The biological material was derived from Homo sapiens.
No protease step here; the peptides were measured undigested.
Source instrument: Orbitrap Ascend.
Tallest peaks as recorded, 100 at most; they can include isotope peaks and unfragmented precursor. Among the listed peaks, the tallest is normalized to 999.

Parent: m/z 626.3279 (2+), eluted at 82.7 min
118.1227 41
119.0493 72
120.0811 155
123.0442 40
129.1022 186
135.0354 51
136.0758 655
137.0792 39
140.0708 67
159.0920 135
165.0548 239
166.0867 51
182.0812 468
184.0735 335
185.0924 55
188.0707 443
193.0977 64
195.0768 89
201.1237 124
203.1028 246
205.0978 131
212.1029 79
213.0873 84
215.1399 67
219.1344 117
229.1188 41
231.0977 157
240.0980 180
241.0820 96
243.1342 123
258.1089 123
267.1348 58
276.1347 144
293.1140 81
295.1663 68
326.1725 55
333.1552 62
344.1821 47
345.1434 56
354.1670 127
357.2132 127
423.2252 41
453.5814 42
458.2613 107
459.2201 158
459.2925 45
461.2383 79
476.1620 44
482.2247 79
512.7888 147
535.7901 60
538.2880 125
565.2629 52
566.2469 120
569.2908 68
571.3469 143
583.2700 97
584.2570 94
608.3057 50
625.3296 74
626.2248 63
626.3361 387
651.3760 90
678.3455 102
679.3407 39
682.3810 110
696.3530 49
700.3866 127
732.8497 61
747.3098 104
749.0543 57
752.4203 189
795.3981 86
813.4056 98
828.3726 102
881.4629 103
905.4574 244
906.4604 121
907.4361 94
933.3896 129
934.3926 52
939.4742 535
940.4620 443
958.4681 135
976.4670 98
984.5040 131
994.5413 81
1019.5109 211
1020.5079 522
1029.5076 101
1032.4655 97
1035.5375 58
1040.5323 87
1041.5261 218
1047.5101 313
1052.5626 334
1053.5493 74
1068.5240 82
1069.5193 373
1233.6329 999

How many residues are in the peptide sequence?
Length: 10 residues.

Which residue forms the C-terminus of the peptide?
Tyrosine [Y].

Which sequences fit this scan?
1) QELETLKDLY, 0.99

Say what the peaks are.
y(1) (182.0812); y(2) (295.1663); y(4) (538.2880); y(5) (651.3760); y(6) (752.4203); y(7) (881.4629); y(8) (994.5413); b(2) (258.1089); b(9)++ (535.7901); b(2)-H2O (240.0980); b(2)-NH3 (241.0820); b(3)-NH3 (354.1670); b(4)-H2O (482.2247); b(5)-H2O (583.2700); b(5)-NH3 (584.2570); b(6)-H2O (696.3530); b(8)-H2O (939.4742); b(8)-NH3 (940.4620); b(9)-H2O (1052.5626); b(9)-NH3 (1053.5493); int LET-H2O (326.1725); int LET (344.1821); int LKD (357.2132); int TLKD (458.2613); Imm-Y (136.0758); Imm-Y 13C (137.0792)